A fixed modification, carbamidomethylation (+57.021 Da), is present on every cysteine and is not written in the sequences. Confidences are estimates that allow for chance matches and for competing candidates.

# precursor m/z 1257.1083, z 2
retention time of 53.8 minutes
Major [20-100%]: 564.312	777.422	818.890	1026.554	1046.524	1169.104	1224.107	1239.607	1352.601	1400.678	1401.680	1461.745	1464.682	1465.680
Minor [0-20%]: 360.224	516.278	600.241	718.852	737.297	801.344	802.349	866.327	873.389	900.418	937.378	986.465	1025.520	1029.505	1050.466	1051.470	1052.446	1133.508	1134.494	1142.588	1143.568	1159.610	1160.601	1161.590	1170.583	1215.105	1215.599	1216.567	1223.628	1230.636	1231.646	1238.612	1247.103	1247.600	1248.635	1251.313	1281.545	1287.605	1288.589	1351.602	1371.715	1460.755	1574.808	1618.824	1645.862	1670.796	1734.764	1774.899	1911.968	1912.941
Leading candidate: SVEM[+15.9949]HHEALTEALPGDNVGFNVK selected as M+3 (probable)
PTMs: oxidation on M4; Calculated monoisotopic mass: 2509.1907 Da; Cleavages seen: 10 of 22; From protein: Elongation factor 1-alpha (100114989, A0A7M7G2S6); Position in protein: 291-313; Stretches of unproven order: S1-H5, E7-A8, T10-E11, P14-D16, N17-V18, G19-F20, N21-K23
Peaks accounted for: 360.224 -> y3, 564.312 -> y5, 777.422 -> y7, 1046.524 -> y10, 1159.610 -> y11, 1230.636 -> y12, 1460.755 -> y14, 600.241 -> b5, 737.297 -> b6, 937.378 -> b8, 1050.466 -> b9, 1351.602 -> b12, 1464.682 -> b13, 1029.505 -> y10-NH3, 1142.588 -> y11-NH3, 802.349 -> b7-CH4SO, 873.389 -> b8-CH4SO, 986.465 -> b9-CH4SO, 1133.508 -> b10-H2O, 1400.678 -> b13-CH4SO, 1247.103 -> precursor-NH3++, 1051.470 -> b9 isotope, 1231.646 -> y12 isotope, 1247.600 -> precursor-NH3++ isotope, 1352.601 -> b12 isotope, 1401.680 -> b13-CH4SO isotope, 1465.680 -> b13 isotope

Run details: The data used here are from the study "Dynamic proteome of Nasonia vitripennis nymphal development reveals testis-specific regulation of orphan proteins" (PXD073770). The origin of the sample is Nasonia vitripennis. Protein cleavage by trypsin. Instrument | Q Exactive HF.